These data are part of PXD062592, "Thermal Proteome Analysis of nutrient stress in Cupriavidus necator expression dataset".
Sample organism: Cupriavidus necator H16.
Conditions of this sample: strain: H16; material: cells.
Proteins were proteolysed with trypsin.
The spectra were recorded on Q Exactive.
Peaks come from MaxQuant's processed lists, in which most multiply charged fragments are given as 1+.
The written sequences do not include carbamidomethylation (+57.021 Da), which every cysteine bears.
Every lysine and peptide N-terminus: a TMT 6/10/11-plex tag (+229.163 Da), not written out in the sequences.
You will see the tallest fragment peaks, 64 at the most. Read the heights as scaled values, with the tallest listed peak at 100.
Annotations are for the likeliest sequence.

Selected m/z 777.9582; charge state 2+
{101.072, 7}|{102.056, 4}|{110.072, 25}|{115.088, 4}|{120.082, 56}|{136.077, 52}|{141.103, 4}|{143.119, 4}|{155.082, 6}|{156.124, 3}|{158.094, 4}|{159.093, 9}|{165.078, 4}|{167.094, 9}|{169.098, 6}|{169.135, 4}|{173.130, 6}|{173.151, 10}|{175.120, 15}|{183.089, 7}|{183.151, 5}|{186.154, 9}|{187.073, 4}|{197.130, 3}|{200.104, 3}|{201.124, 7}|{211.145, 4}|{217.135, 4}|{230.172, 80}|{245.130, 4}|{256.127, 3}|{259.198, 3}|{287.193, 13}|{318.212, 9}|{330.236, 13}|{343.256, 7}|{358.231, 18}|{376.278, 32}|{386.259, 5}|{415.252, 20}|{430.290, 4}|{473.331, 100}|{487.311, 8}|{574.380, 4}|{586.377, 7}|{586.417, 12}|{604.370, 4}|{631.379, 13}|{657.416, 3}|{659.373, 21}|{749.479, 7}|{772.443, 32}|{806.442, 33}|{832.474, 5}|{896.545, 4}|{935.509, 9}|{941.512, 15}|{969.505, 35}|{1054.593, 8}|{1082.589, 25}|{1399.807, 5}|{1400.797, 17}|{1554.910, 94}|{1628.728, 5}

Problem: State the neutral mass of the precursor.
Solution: Evaluating 2 × (m/z − 1.00728) gives 1553.902 Da.

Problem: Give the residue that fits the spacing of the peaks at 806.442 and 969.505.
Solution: Delta = 163.063; match: tyrosine (Y) (residue mass 163.063).

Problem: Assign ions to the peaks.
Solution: {"y1 +K": 376.278, "y2 +P": 473.331, "y3 +L": 586.417, "y4 +Y": 749.479, "y5 +F": 896.545, "b1 +G": 287.193, "b2 +A": 358.231, "b3 +G": 415.252, "b5 +PF": 659.373, "b6 +F": 806.442, "b7 +Y": 969.505, "b8 +L": 1082.589, "a1": 259.198, "a2": 330.236, "a5": 631.379, "a7": 941.512, "a8": 1054.593, "precursor": 1554.910, "internal-GP": 155.082, "internal-LP-CO": 183.151, "internal-LP": 211.145, "internal-PF-CO": 217.135, "internal-PF": 245.130, "imm(F)": 120.082, "imm(Y)": 136.077, "cleaved tag": 230.172}

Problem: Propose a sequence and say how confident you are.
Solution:
- GAGPFFYLPK: confident

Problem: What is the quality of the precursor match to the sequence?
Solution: The calculated m/z is 777.9579, so the error is +0.4 ppm.

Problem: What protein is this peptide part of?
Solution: Malate synthase (aceB, Q0K9K7), residues 203 to 212.